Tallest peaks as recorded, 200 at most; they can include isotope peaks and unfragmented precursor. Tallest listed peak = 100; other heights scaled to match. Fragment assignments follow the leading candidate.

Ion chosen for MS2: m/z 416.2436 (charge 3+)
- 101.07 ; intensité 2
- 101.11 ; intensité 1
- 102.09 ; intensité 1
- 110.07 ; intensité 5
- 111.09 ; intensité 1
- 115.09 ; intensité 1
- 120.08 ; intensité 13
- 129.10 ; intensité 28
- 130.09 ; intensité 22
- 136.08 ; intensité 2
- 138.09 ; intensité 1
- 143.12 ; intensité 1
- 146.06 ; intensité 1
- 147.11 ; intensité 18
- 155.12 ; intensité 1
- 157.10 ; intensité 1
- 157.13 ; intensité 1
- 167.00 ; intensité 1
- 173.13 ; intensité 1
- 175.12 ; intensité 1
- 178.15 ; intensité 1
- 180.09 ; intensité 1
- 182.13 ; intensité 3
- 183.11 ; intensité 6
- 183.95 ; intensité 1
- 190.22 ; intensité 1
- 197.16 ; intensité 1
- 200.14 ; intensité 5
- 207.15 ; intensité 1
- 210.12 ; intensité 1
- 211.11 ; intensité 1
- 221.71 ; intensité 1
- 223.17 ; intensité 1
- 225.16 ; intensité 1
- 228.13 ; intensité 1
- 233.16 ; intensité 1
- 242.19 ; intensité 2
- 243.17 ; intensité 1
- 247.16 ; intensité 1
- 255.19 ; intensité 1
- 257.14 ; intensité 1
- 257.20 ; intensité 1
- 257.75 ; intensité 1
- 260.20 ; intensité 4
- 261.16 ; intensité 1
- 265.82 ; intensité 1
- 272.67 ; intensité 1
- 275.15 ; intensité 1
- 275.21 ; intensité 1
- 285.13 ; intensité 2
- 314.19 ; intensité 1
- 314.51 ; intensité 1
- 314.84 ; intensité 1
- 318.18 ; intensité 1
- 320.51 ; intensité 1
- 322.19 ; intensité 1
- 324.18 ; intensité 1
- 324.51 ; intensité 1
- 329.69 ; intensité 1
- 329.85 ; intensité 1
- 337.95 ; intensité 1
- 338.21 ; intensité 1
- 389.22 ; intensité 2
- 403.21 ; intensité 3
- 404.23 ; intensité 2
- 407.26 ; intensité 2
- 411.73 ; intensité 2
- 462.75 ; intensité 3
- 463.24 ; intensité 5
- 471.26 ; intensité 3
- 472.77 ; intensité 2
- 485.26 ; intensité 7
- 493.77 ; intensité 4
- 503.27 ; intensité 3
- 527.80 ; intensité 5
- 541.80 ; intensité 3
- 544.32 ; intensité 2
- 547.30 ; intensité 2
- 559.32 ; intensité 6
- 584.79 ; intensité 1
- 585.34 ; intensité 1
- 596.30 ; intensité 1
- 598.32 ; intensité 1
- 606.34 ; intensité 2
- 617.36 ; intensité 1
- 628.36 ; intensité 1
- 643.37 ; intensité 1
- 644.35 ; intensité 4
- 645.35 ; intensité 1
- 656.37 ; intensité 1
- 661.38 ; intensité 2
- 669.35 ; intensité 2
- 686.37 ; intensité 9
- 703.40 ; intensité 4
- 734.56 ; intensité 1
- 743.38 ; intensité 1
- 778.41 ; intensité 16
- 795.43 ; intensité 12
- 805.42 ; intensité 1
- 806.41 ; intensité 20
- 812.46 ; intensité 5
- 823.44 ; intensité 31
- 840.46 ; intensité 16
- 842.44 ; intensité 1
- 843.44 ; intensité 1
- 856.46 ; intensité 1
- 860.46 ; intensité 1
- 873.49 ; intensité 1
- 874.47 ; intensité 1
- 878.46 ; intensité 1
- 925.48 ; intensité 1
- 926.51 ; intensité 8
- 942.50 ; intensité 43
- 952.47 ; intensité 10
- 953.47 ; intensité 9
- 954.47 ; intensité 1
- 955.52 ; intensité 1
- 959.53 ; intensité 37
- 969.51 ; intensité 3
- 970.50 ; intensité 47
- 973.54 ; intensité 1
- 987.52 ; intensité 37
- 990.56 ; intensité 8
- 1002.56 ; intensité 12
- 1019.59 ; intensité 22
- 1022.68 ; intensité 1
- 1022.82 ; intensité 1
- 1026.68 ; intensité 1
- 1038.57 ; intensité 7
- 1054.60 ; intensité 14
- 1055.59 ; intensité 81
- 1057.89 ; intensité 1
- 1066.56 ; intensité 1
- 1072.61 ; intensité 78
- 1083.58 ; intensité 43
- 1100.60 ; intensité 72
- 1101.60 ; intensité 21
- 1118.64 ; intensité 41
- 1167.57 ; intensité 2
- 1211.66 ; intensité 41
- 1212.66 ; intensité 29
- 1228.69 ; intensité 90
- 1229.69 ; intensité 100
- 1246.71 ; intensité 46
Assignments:
147.11  y1 +K
260.20  y2 +L
407.26  y3 +F
544.32  y4 +H
272.67  y4^2
1019.59  y7 +YRR
228.13  b2 +QV
547.30  b4 +YR
703.40  b5 +R
840.46  b6 +H
987.52  b7 +F
129.10  y1-H2O
130.09  y1-NH3
242.19  y2-H2O
243.17  y2-NH3
1002.56  y7-NH3
210.12  b2-H2O
211.11  b2-NH3
686.37  b5-NH3
823.44  b6-NH3
411.73  b6-H2O^2
969.51  b7-H2O
970.50  b7-NH3
485.26  b7-H2O^2
1083.58  b8-NH3
541.80  b8-H2O^2
101.07  a1
200.14  a2
812.46  a6
959.53  a7
1246.71  prec
101.11  K immonium
110.07  H immonium
120.08  F immonium
136.08  Y immonium
Rank 1: QVYRRHFLK (confident)
Mods: none; Share of listed intensity explained: 35%; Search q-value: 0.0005; Measured neutral mass: 1245.709 Da

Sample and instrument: The analysed material came from Homo sapiens. Detergent lysis, W6/32 anti-HLA class I immunoprecipitation, acid elution, reversed-phase prefractionation pooled into two fractions (odd/even), nano-UPLC-MS/MS on Orbitrap Fusion Lumos, unspecific cleavage, label-free. Which protease was used? None; the peptides were measured undigested. Spectra from Orbitrap Fusion Lumos.